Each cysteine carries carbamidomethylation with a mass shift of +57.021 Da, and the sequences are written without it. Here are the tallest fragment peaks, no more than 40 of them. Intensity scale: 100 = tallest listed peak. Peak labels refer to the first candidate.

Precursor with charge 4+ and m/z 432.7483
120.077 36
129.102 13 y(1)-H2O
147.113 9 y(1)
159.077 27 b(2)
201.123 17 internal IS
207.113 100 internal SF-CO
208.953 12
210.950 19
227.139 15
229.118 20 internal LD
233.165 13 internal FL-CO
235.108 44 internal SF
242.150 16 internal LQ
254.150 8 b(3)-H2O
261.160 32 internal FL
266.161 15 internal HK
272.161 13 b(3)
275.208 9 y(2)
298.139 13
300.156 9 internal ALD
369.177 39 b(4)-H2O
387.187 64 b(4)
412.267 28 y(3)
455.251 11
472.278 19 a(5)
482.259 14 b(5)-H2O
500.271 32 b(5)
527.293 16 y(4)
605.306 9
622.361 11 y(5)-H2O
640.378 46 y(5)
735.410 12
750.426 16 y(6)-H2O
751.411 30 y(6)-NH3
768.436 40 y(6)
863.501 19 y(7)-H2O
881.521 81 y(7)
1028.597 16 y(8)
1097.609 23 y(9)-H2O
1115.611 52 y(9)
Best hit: SALDLISFLQLDHKK
Conf.: 99%
Other contenders: none found
Molecular formula: C79H130N20O23
Precursor mass error: +1.3 ppm
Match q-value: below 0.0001
From protein: Amine oxidase domain-containing protein (SMACR_03182, A0A8S9A187)
Location: 158-172
Taxon: Sordaria macrospora
Neutral mass: 1726.964 Da
Residues the ladder does not order: S1-A2

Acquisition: Biological source: Sordaria macrospora. Proteogenomics study refining the genome annotation of the model fungus Sordaria macrospora by combining database searches, six-frame translation and de novo peptide sequencing. Wild-type mycelium was grown in different media (BMM, CM, SWG) and for different times (2 to 7 days) to cover developmental and physiological states, including detection of A-to-I RNA editing events. Sample details: strain: R19027 (wild type); genotype: wild type; genome: PRJNA391581; material: mycelium; time: 7 days; medium: BMM liquid medium; method: trypsin digestion, pH 8. The digestion used trypsin.